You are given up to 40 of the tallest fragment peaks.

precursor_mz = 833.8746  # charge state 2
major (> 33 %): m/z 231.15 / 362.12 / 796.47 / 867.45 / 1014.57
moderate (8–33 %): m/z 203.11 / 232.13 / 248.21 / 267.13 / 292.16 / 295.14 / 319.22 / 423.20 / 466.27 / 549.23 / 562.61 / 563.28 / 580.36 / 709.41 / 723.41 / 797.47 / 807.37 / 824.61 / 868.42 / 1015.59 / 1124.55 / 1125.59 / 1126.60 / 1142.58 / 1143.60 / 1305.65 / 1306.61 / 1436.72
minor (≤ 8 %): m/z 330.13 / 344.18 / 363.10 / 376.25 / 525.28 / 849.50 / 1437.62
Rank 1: TEMYQFASENFATK
Estimated confidence: near certain
Chemical formula: C74H107N17O25S
Monoisotopic mass: 1665.7345 Da
Matched intensity: 84%
Backbone bonds with an ion: 11 of 13
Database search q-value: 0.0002
Measured neutral mass: 1665.735 Da
Fragment matches: 248.21 y(2), 319.22 y(3), 466.27 y(4), 580.36 y(5), 709.41 y(6), 796.47 y(7), 867.45 y(8), 1014.57 y(9), 1142.58 y(10), 1305.65 y(11), 1436.72 y(12), 231.15 b(2), 362.12 b(3), 525.28 b(4), 563.28 y(5)-NH3, 849.50 y(8)-H2O, 1124.55 y(10)-H2O, 1125.59 y(10)-NH3, 344.18 b(3)-H2O, 203.11 a(2), 363.10 b(3) iso1, 797.47 y(7) iso1, 868.42 y(8) iso1, 1015.59 y(9) iso1, 1126.60 y(10)-NH3 iso1, 1143.60 y(10) iso1, 1306.61 y(11) iso1, 1437.62 y(12) iso1

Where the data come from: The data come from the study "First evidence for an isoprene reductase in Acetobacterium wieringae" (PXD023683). The sample: organism: enrichment culture (Acetobacterium wieringae and Comamonas sp.); material: cells; medium: H2/bicarbonate minimal medium; treatment: isoprene; time: 10 days. Enzymatic digestion was performed using trypsin. MS instrument: Orbitrap Fusion Lumos | fragmentation: HCD. Low-resolution MS/MS; allow 0.5 m/z on fragment masses.